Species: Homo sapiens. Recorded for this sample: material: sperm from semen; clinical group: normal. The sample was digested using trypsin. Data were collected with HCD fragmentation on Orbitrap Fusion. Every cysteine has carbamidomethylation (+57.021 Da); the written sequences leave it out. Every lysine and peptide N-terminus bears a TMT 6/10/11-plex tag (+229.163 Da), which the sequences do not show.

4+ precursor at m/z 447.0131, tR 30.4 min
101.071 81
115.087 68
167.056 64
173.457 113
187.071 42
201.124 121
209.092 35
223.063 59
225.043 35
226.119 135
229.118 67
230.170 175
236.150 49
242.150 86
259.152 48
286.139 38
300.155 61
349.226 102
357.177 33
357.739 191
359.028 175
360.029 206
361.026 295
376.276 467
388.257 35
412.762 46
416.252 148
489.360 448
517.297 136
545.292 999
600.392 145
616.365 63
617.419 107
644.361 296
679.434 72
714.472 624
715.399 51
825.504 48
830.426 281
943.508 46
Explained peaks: 376.28 y1, 489.36 y2, 617.42 y3, 714.47 y4, 357.74 y4²⁺, 416.25 b1, 545.29 b2, 644.36 b3, 715.40 b4, 830.43 b5, 943.51 b6, 600.39 y3-NH3, 349.23 y4-NH3²⁺, 825.50 y5-NH3, 388.26 a1, 517.30 a2, 616.37 a3, 187.07 AD internal, 201.12 EV-CO internal, 226.12 QP internal, 229.12 EV internal, 242.15 LQ internal, 286.14 VAD internal, 300.16 EVA internal, 357.18 DLQ internal, 101.07 imm(Q), 230.17 intact tag
Sequence: WEVADLQPQLK [very strong]
Modified residues: only the fixed ones; Theoretical neutral mass: 1784.0238 Da; Mass error: -0.3 ppm; Intensity explained: 80%; Backbone bonds with an ion: 10 of 10; From protein: Cytochrome b-c1 complex subunit 2, mitochondrial (UQCRC2, P22695); Organism: Homo sapiens; Neutral mass: 1784.023 Da; Stretches of unproven order: none